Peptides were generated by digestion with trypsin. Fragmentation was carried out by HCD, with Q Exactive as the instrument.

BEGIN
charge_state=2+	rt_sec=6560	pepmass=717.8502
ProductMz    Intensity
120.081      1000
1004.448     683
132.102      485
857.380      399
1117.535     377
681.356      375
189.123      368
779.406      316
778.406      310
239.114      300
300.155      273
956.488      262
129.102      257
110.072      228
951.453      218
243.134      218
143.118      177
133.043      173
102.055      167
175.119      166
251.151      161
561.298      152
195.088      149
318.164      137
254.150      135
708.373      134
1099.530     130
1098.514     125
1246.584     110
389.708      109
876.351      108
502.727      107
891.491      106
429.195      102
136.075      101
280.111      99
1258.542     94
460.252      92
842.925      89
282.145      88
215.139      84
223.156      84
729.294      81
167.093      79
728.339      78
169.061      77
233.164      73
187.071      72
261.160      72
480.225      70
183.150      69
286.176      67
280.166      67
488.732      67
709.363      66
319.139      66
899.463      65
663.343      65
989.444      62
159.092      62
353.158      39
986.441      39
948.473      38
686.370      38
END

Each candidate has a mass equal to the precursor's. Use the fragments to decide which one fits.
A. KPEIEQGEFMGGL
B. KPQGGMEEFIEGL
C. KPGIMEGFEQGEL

B fits best. Matching b and y ions: 3 for A, 11 for B and 3 for C.

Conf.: near certain, 99%
Identified fragments:
- 102.055: imm(E)
- 120.081: imm(F)
- 132.102: y1
- 169.061: int. EG-H2O
- 187.071: int. EG
- 189.123: y2
- 215.139: int. IE-CO
- 233.164: int. FI-CO
- 243.134: int. IE
- 261.160: int. FI
- 300.155: b6^2
- 318.164: y3
- 429.195: b8^2
- 502.727: b9^2
- 728.339: b7
- 857.380: b8
- 986.441: b9-H2O
- 1004.448: b9
- 1099.530: b10-H2O
- 1117.535: b10
- 1246.584: b11